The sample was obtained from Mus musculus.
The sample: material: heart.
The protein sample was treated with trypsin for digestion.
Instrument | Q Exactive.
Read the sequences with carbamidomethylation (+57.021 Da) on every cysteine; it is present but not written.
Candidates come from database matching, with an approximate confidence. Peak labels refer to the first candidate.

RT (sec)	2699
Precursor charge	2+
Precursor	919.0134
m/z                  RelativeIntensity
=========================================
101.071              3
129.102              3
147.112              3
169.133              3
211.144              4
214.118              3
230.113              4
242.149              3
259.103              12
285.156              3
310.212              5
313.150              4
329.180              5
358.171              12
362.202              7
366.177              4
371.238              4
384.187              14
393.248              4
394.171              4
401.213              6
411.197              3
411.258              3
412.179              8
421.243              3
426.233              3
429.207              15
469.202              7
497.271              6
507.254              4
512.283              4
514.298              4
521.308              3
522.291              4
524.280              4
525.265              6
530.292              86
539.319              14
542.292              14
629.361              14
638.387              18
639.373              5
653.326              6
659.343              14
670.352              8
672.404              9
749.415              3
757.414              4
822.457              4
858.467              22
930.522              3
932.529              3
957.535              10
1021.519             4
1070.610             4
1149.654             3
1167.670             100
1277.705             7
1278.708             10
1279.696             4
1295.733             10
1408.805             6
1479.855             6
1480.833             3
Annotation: 147.112 y(1), 362.202 y(3), 530.292 y(5), 629.361 y(6), 757.414 y(7), 858.467 y(8), 957.535 y(9), 1070.610 y(10), 1167.670 y(11), 1295.733 y(12), 1408.805 y(13), 1479.855 y(14), 259.103 b(3), 358.171 b(4), 429.207 b(5), 542.292 b(6), 670.352 b(7), 129.102 y(1)-18, 512.283 y(5)-18, 1149.654 y(11)-18, 1278.708 y(12)-17, 411.197 b(5)-18, 412.179 b(5)-17, 524.280 b(6)-18, 525.265 b(6)-17, 653.326 b(7)-17, 401.213 a(5), 514.298 a(6), 211.144 int(PL), 214.118 int(NV), 230.113 int(TQ), 242.149 int(LQ), 285.156 int(NVA), 310.212 int(PLV), 329.180 int(VTQ), 384.187 int(PASQ), 411.258 int(PLVT), 426.233 int(TQVP), 539.319 int(PLVTQ), 638.387 int(PLVTQV), 101.071 imm. Q
Best match: GSNVALQPLVTQVPASQK [very high, 99%]
Modified residues: none
Elemental formula: C80H137N23O26
Calculated mass: 1836.0105 Da
Precursor mass error: +0.9 ppm
Matched intensity: 81%
Protein: Nascent polypeptide-associated complex subunit alpha, muscle-specific form (Naca, P70670)
Residues: 377-394
Observed mass: 1836.012 Da
Order taken from the database: G1-N3, P14-A15, S16-Q17